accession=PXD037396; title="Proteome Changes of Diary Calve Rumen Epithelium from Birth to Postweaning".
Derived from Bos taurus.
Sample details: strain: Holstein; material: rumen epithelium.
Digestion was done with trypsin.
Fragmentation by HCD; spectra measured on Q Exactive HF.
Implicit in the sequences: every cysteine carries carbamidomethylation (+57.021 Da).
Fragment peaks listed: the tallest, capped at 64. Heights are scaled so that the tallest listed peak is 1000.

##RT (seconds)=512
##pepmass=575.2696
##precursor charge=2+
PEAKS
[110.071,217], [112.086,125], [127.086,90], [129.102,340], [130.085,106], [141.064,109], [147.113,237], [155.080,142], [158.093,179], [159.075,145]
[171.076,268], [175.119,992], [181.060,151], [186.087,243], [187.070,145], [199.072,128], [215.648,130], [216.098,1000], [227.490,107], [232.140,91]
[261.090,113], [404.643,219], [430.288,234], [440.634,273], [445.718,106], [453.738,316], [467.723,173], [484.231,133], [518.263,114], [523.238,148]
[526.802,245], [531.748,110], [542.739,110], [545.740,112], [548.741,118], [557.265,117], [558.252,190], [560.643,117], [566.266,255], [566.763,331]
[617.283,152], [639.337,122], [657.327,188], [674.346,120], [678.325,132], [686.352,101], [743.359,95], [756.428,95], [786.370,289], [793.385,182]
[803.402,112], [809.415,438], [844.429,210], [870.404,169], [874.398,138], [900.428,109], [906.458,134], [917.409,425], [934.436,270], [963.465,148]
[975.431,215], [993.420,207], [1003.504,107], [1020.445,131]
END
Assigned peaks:
- 175.119: y1 +R
- 430.288: y3 +VR
- 674.346: y5 +ED
- 803.402: y6 +E
- 934.436: y7 +M
- 467.723: y7++
- 531.748: y8++ +Q
- 216.098: b2 +SQ
- 975.431: b8
- 158.093: y1-NH3
- 657.327: y5-NH3
- 786.370: y6-NH3
- 917.409: y7-NH3
- 523.238: y8-NH3++
- 199.072: b2-NH3
- 566.266: prec-H2O++
- 566.763: prec-NH3++
- 261.090: int(ME)
- 112.086: imm R-NH3
Sequence: SQMEEDVRR
Probability correct: 0.99
Elemental formula: C44H76N16O18S
Calculated mass: 1148.5244 Da
Cleavages seen: 6 of 8
Protein match: Laminin subunit beta 3 (LAMB3, F1MMK1)
Position in protein: 879-887
Species: Bos taurus
Neutral mass: 1148.525 Da
Order not fixed by the main ion series: E5-D6, V7-R8